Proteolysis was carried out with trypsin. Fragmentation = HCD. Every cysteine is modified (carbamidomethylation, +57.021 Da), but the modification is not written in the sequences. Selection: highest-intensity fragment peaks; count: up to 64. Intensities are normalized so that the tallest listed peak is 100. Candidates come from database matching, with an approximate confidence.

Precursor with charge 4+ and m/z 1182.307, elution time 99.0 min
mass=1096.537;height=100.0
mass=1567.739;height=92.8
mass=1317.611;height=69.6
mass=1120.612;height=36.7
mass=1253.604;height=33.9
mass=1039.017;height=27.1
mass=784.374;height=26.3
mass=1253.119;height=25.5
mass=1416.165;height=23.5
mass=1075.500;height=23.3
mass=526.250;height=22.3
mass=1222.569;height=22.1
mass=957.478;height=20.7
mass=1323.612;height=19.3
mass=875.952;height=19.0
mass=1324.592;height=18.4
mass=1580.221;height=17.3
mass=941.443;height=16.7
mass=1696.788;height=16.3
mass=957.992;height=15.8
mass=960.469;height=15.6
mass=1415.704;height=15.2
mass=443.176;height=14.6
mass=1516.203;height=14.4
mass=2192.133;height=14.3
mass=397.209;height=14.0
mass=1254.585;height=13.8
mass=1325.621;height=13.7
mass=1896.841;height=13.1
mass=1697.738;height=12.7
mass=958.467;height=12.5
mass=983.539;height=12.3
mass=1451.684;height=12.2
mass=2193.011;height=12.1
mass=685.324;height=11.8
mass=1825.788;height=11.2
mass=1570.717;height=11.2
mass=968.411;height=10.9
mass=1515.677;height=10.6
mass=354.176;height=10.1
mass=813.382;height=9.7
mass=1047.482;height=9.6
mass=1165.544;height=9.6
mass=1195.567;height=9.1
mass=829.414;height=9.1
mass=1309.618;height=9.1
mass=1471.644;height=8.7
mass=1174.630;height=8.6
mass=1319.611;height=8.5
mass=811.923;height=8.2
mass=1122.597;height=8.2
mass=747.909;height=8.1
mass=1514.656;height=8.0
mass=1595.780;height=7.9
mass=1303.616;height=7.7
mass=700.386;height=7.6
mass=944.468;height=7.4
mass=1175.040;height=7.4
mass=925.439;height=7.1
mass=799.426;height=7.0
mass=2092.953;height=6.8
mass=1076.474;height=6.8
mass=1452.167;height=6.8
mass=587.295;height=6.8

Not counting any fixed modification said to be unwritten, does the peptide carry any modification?
No modification to report.

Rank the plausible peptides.
RITVEEALAHPYLEQYYDPTDEPVAEEPFTFDMELDDLPK, 99%

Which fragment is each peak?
{"int(EPVA)": 397.209, "int(PTDE)": 443.176, "int(PVAEE)": 526.250, "y5": 587.295, "y6": 700.386, "y13^2": 784.374, "b7": 799.426, "b14^2": 811.923, "y7": 829.414, "b15^2": 875.952, "b16^2": 957.478, "y8": 960.469, "b9": 983.539, "b17^2": 1039.017, "y9": 1075.500, "b18^2": 1096.537, "b10": 1120.612, "b20^2": 1195.567, "y10": 1222.569, "b21^2": 1253.119, "b22^2": 1317.611, "y11": 1323.612, "b24^2": 1415.704, "y13": 1567.739, "b27^2": 1580.221, "y14": 1696.788, "y15": 1825.788, "y16": 1896.841, "y18": 2092.953}

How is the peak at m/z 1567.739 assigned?
m/z 1567.739 is due to y13, that is, the last 13 residues (PFTFDMELDDLPK), charge 1+.

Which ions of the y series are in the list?
y5, y6, y7, y8, y9, y10, y11, y13, y14, y15, y16 and y18.

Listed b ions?
b7, b9, b10, b14, b15, b16, b17, b18, b20, b21, b22, b24 and b27.

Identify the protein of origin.
Mitogen-activated protein kinase 3 (Mapk3, Q63844), residues 319 to 358.